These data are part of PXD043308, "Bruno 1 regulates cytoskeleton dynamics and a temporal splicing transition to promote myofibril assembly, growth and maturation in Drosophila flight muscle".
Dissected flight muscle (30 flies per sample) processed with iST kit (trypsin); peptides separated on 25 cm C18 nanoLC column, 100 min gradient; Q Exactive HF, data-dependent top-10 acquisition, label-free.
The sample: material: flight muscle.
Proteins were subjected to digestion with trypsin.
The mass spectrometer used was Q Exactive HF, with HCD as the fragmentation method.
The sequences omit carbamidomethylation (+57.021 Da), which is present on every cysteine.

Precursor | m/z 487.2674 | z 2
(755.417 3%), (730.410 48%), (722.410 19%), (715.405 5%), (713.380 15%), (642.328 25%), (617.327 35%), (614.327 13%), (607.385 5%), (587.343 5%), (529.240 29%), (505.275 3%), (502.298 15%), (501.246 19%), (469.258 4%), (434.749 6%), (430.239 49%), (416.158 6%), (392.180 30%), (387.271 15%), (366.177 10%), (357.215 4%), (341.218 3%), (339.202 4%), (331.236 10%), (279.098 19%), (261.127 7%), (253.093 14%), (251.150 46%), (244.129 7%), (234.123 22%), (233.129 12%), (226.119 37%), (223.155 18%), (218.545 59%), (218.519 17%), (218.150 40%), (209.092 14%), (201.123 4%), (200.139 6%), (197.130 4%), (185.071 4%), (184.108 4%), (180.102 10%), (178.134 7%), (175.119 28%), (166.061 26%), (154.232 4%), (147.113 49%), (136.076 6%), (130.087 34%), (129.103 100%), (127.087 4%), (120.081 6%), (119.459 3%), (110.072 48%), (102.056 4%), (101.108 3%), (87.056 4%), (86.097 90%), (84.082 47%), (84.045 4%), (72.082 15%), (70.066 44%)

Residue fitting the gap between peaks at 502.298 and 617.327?
Spacing 115.029 -> aspartate (D), residue mass 115.027.

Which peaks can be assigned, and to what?
175.119 -> y1 +R, 387.271 -> y3 +IV, 502.298 -> y4 +D, 617.327 -> y5 +D, 730.410 -> y6 +L, 244.129 -> b2 +DK, 357.215 -> b3 +L, 713.380 -> y6-NH3, 226.119 -> b2-H2O, 339.202 -> b3-H2O, 72.082 -> immonium V, 84.082 -> immonium K-NH3, 86.097 -> immonium L/I, 101.108 -> immonium K

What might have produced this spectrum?
DKLDDIVR [confident, 99%]
Likely also present: LHDYLIAK (2+), giving 147.113 -> y1, 218.150 -> y2, 251.150 -> b2, 331.236 -> y3, 366.177 -> b3, 529.240 -> b4, 642.328 -> b5, 722.410 -> y6